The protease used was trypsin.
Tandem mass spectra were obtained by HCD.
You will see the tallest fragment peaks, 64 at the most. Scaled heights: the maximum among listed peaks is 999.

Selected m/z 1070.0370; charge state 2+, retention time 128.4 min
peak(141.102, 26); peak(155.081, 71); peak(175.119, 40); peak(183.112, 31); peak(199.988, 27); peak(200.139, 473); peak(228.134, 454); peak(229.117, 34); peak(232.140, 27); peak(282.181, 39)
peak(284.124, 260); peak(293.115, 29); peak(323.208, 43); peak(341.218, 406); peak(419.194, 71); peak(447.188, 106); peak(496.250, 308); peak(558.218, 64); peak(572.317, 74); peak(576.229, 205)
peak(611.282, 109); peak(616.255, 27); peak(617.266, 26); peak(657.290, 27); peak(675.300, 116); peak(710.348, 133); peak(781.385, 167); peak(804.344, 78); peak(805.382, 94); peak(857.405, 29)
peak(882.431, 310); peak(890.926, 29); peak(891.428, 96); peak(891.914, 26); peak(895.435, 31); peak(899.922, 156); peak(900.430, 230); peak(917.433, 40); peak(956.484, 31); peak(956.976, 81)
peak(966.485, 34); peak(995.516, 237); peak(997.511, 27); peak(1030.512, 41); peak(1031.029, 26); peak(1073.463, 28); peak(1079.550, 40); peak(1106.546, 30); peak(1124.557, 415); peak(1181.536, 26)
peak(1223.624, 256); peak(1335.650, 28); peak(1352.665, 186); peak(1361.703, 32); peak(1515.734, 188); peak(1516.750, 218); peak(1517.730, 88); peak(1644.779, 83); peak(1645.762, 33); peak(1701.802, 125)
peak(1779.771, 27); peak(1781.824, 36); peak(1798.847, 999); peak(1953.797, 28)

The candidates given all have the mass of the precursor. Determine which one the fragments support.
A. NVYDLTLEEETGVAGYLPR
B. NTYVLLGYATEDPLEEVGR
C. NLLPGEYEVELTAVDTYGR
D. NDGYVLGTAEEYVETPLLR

Answer: C
Matched b and y ion counts: 1 for A, 3 for B, 18 for C and 2 for D.

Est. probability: 0.99
Peak assignments: y16+ (1798.847) | a2+ (200.139) | b2+ (228.134) | y10+ (1124.557) | b3+ (341.218) | y8+ (882.431) | y4+ (496.250) | internal PGE (284.124) | y11+ (1223.624) | y9+ (995.516) | y16++ isotope (900.430) | y13+ isotope (1516.750) | internal PGEYE (576.229) | y13+ (1515.734) | y12+ (1352.665) | y7+ (781.385) | y16++ (899.922) | y6+ (710.348) | y15+ (1701.802) | internal PGEYEV (675.300) | y5+ (611.282) | internal PGEY (447.188) | y14+ (1644.779) | internal PG (155.081) | b3-H2O+ (323.208) | y1+ (175.119) | y16-NH3+ (1781.824) | internal EV (229.117) | y10-H2O+ (1106.546) | y16-H2O++ (890.926) | internal EY (293.115) | y12-NH3+ (1335.650) | b9-H2O+ (997.511) | y2+ (232.140)